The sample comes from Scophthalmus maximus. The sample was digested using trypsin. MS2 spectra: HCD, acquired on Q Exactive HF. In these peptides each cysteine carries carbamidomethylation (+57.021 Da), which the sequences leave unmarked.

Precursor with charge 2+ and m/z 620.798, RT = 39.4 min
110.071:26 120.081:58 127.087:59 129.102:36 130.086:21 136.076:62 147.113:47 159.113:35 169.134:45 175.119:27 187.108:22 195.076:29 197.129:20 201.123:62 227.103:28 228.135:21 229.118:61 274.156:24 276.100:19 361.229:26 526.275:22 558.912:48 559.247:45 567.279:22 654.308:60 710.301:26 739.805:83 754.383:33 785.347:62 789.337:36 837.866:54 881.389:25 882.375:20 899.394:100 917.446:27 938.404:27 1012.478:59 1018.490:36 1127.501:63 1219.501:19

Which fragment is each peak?
120.081  imm. F
129.102  y1-H2O
130.086  y1-NH3
147.113  y1
201.123  a2
228.135  int(IN)
229.118  b2
276.100  int(MSG)
567.279  y5
654.308  y6
785.347  y7
881.389  y8-H2O
882.375  y8-NH3
899.394  y8
1012.478  y9
1127.501  y10

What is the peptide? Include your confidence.
IDINMSGFSEK
Probability correct: 99%

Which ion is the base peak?
It is y8 at m/z 899.394: the last 8 residues (NMSGFSEK), charge 1+.

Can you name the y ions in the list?
y1, y5, y6, y7, y8, y9 and y10.

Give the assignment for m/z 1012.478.
It is y9 at m/z 1012.478: the last 9 residues (INMSGFSEK), charge 1+.

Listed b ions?
b2.